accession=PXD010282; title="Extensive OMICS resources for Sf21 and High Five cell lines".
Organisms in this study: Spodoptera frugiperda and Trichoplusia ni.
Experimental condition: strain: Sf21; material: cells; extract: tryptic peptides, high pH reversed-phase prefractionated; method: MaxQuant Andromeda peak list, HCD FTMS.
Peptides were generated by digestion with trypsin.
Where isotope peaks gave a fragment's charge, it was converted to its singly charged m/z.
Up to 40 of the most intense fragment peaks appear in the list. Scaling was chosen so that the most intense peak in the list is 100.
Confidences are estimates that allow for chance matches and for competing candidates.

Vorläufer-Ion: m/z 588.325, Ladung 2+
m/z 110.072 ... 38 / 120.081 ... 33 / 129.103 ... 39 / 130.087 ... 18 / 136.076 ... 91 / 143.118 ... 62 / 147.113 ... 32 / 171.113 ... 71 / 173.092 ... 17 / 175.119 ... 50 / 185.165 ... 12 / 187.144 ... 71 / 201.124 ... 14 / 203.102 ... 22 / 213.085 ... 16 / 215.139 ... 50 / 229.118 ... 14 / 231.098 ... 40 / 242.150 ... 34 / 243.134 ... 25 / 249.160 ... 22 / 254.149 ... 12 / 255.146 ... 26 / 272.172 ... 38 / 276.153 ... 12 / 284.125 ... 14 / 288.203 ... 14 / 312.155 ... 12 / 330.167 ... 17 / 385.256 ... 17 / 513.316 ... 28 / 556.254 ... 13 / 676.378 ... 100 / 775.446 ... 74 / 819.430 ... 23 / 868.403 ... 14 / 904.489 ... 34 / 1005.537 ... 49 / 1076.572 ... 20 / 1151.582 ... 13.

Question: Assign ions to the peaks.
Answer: 175.119 -> y1 +R, 272.172 -> y2 +P, 385.256 -> y3 +L, 513.316 -> y4 +Q, 676.378 -> y5 +Y, 775.446 -> y6 +V, 1005.537 -> y8 +TE, 1076.572 -> y9 +A, 171.113 -> b2 +VA, 255.146 -> y2-17, 254.149 -> b3-18, 143.118 -> a2, 173.092 -> internal-AT, 201.124 -> internal-EV-28, 203.102 -> internal-TE-28, 213.085 -> internal-TE-18, 229.118 -> internal-EV, 231.098 -> internal-TE, 242.150 -> internal-QL, 312.155 -> internal-TEV-18, 330.167 -> internal-TEV, 136.076 -> imm(Y)

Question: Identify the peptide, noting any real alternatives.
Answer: VATEVYQLPR (very high)